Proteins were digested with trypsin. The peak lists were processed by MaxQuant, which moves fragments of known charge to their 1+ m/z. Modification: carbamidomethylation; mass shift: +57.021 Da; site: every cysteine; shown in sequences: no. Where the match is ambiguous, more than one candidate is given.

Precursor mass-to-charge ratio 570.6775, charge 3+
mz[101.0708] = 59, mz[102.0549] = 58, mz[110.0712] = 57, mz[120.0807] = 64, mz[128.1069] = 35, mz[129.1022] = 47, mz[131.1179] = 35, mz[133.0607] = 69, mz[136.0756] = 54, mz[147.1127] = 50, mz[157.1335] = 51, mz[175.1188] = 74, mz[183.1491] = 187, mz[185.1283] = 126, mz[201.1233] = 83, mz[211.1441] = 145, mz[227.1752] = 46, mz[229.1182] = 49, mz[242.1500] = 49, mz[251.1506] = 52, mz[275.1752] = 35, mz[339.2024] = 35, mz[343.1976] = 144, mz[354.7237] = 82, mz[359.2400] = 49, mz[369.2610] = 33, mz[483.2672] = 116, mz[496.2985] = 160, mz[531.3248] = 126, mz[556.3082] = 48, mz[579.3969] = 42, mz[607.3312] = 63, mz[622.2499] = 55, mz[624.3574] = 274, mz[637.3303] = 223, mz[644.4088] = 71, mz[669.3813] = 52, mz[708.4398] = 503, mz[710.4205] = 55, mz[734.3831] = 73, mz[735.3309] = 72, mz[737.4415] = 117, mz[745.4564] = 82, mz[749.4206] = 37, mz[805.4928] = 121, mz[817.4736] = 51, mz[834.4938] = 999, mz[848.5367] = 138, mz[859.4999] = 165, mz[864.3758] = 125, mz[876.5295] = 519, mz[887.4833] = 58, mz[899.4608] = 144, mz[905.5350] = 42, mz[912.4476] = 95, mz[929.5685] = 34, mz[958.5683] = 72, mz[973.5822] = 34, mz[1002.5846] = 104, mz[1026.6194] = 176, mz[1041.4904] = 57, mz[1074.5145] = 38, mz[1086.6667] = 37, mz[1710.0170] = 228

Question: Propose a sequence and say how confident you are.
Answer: VLRPLEPAPIQHLAR 99%

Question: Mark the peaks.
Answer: 101.0708 = imm Q; 102.0549 = imm E; 110.0712 = imm H; 157.1335 = internal LA-CO; 175.1188 = y1; 183.1491 = internal PL-CO; 185.1283 = internal LA; 211.1441 = internal PL; 242.1500 = internal IQ; 251.1506 = internal HL; 339.2024 = internal PIQ; 354.7237 = b6^2+; 359.2400 = y3; 369.2610 = b3; 496.2985 = y4; 579.3969 = b5; 607.3312 = y5-NH3; 624.3574 = y5; 708.4398 = b6; 737.4415 = y6; 805.4928 = b7; 817.4736 = y7-NH3; 834.4938 = y7; 848.5367 = a8; 859.4999 = b8-NH3; 876.5295 = b8; 905.5350 = y8; 973.5822 = b9; 1002.5846 = y9; 1086.6667 = b10; 1710.0170 = precursor